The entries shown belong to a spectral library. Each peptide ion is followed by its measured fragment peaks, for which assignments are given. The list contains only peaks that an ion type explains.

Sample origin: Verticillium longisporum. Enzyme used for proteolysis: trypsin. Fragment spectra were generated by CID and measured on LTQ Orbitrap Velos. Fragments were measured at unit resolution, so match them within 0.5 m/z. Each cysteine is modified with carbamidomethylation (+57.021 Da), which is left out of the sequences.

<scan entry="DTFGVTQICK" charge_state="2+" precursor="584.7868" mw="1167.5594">
<mzs>307.3 420.4 476.9 502.2 520.2 548.4 549.4 621.2 649.5 748.7 805.5 844.4 862.4 952.5 1022.4</mzs>
<intensities>0.13 0.23 0.78 0.15 0.43 0.35 0.05 0.19 1.00 0.23 0.62 0.07 0.30 0.29 0.35</intensities>
<assignment>"y2" "y3" "y8(2+)" "b5-H2O" "b5" "y4" "y4 iso1" "b6" "y5" "y6" "y7" "b8-H2O" "b8" "y8" "b9"</assignment>
</scan>
Estimated confidence: very high

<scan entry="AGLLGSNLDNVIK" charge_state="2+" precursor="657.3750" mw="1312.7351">
<mzs>242.1 260.2 327.2 359.2 473.3 537.1 588.6 648.5 701.5 726.5 815.6 841.3 902.4 903.4 941.5 959.5 960.6 1036.5 1037.4 1072.7 1149.6 1150.5 1167.5</mzs>
<intensities>0.09 0.03 0.09 0.05 0.10 0.15 0.17 0.17 0.14 0.05 0.19 0.09 0.25 0.03 0.12 1.00 0.09 0.06 0.10 0.14 0.06 0.09 0.17</intensities>
<assignment>"b3" "y2" "a4" "y3" "y4" "y10(2+)" "y5" "precursor-H2O(2+)" "y6" "b8" "y7" "b9" "y8" "y8 iso1" "y9-H2O" "y9" "y9 iso1" "b11-H2O" "b11-NH3" "y10" "b12-H2O" "b12-NH3" "b12"</assignment>
</scan>
Estimated confidence: very high